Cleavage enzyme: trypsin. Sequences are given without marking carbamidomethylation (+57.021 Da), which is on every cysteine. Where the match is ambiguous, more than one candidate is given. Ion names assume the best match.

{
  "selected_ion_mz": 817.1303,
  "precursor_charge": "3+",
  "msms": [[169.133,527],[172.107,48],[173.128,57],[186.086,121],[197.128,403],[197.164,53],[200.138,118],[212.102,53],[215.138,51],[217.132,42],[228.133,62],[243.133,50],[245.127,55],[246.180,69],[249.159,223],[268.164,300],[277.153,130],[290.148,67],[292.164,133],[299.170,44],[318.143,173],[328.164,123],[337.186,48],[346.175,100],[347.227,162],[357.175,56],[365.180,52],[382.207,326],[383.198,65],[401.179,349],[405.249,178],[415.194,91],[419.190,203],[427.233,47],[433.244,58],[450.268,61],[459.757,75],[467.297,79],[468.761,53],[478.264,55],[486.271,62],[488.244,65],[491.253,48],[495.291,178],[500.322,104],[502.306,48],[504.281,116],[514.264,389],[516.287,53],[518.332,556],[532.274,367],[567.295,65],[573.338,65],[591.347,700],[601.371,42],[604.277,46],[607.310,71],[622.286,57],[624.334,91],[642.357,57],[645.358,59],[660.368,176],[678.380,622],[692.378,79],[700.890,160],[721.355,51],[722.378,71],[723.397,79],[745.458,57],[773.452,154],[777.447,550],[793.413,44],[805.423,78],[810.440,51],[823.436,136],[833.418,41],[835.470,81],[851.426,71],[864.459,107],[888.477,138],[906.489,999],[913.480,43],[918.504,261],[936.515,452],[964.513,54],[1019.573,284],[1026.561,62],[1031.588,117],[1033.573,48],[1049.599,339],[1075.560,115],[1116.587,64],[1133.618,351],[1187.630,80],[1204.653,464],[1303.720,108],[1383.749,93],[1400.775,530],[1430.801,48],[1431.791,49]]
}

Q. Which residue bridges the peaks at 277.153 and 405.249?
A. The gap comes to 128.096. The residue that fits is lysine (K), residue mass 128.095.

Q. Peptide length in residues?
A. The peptide has 22 residues.

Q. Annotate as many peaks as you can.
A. 246.180 = y2, 347.227 = y3, 591.347 = y5, 678.380 = y6, 777.447 = y7, 906.489 = y8, 1019.573 = y9, 1133.618 = y10, 1204.653 = y11, 1303.720 = y12, 1400.775 = y13, 700.890 = y13++, 277.153 = b2, 405.249 = b3, 518.332 = b4, 835.470 = b7, 936.515 = b8, 468.761 = b8++, 1049.599 = b9, 1430.801 = b13, 573.338 = y5-H2O, 660.368 = y6-H2O, 888.477 = y8-H2O, 1116.587 = y10-NH3, 1187.630 = y11-NH3, 1383.749 = y13-NH3, 692.378 = y13-NH3++, 500.322 = b4-H2O, 918.504 = b8-H2O, 459.757 = b8-H2O++, 1031.588 = b9-H2O, 249.159 = a2, 169.133 = int(PV-CO), 186.086 = int(AN), 197.128 = int(PV), 200.138 = int(NI-CO), 215.138 = int(TI), 217.132 = int(PF-CO), 228.133 = int(NI), 243.133 = int(IE), 245.127 = int(PF), 268.164 = int(IPG), 292.164 = int(YK), 299.170 = int(ANI), 318.143 = int(PGY), 328.164 = int(PFT-H2O), 346.175 = int(PFT), 357.175 = int(NIE), 382.207 = int(PVAN), 419.190 = int(PGYT), 495.291 = int(PVANI), 532.274 = int(PGYTI), 624.334 = int(PVANIE)

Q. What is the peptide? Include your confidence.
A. IYKIPGYTIPVANIEVSPFTVK
Confidence: confident, 99%

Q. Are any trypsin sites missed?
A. The number of missed sites is 1: after K3.